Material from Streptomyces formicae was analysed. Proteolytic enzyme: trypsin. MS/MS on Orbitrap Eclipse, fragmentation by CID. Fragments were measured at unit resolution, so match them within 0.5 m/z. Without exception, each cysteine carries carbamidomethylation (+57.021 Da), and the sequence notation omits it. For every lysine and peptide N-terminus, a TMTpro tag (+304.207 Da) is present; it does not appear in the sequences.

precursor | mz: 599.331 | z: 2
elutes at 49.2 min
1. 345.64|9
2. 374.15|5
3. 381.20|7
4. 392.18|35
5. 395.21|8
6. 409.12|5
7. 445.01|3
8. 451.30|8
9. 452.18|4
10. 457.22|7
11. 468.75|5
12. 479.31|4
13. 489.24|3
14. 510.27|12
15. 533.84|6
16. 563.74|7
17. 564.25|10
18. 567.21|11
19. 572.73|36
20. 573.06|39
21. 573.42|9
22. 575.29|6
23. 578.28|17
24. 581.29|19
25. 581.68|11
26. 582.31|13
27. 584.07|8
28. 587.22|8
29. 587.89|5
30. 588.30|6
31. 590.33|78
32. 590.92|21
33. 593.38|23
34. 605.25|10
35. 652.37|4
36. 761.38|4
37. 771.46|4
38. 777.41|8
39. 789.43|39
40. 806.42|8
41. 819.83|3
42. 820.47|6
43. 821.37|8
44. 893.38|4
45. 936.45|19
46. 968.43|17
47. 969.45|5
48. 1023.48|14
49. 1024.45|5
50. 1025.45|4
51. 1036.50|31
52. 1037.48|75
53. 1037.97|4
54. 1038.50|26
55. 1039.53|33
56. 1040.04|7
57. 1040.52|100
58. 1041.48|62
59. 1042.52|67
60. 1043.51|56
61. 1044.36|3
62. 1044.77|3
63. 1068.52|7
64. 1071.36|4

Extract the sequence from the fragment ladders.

The neutral mass of the precursor (m/z 599.331, 2+) is 1196.647 Da.

y ladder, read from the C-terminal end, beginning with water plus a proton (19.018):
y ion 409.12: +390.10 = a gap of unknown composition
y ion 605.25: +196.13 = possibly P + V (order not shown)
y ion 806.42: +201.17 = possibly N + S (order not shown)
The last y ion falls 391.23 short of MH+, which corresponds to S with the terminal +304.21

The b-ion series, read from the N-terminus, with a start of 1.007 (one proton):
b1 392.18: +391.17 = S with the terminal +304.21
b2 479.31: +87.13 = S
b3 593.38: +114.07 = N
b5 789.43: +196.05 = possibly P + V (order not shown)
b6 936.45: +147.02 = F
b7 1023.48: +87.03 = S
Gap between the last b ion and the whole peptide (MH+, less water): 156.16 = R

Together the steps give SSN[196.05 Da]FSR, with each open stretch written as its mass.

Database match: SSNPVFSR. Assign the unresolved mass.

Gap 196.05 -> PV (196.121)
The whole peptide comes to 1196.647 Da, against 1196.647 measured.

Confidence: 0.99
Fragment ions: prec-H2O++ (590.33), b5 (789.43), b1 (392.18), b3 (593.38), b6 (936.45), b7 (1023.48), y5 (605.25), a2 (451.30), y5-H2O (587.22), y7 (806.42), b3-H2O (575.29), y3 (409.12), b7 isotope (1024.45), a5 (761.38), b2 (479.31), b5-H2O (771.46)